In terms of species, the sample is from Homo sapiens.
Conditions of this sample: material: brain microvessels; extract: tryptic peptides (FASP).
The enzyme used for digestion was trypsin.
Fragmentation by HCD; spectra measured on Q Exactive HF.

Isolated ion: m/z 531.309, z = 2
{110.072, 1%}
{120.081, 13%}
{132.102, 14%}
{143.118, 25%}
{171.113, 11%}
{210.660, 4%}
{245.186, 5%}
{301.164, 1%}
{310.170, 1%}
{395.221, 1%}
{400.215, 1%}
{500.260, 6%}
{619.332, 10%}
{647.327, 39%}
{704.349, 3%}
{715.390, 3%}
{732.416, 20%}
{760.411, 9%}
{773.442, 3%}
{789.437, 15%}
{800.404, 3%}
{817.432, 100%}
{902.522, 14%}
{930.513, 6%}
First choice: RQGASFIGIL
Assignment confidence: 50%
Also possible: RQGASFLGIL - 50%
Leucine and isoleucine cannot be told apart here.
Interpreted peaks for the leading candidate: 120.081 (Imm-F), 132.102 (y1), 143.118 (int(IG-CO)), 171.113 (int(IG)), 245.186 (y2), 400.215 (b8-H2O++), 500.260 (b5), 619.332 (a6), 647.327 (b6), 732.416 (a7), 760.411 (b7), 789.437 (a8), 800.404 (b8-NH3), 817.432 (b8), 902.522 (a9), 930.513 (b9)